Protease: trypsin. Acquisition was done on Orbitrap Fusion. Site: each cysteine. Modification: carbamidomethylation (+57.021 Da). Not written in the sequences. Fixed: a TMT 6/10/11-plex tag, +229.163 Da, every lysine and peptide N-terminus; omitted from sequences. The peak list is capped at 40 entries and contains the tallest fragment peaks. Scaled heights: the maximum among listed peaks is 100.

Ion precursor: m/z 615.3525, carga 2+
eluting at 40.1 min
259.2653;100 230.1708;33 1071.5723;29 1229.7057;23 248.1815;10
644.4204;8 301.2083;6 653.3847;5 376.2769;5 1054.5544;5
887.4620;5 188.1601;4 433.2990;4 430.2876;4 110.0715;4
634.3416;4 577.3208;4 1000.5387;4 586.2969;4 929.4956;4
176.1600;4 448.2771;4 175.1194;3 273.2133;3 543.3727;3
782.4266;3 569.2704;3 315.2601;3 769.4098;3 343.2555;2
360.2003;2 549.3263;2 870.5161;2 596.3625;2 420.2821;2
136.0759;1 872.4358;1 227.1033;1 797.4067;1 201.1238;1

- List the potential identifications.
  AFEGYGK, 99%

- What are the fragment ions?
  136.08: immonium Y | 230.17: intact tag | 273.21: a1 | 301.21: b1 | 376.28: y1 | 420.28: a2 | 433.30: y2 | 448.28: b2 | 549.33: a3 | 577.32: b3 | 596.36: y3 | 634.34: b4 | 653.38: y4 | 769.41: a5 | 782.43: y5 | 797.41: b5 | 929.50: y6

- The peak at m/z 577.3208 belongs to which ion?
  m/z 577.3208 is b3: the first 3 residues (AFE), charge 1+.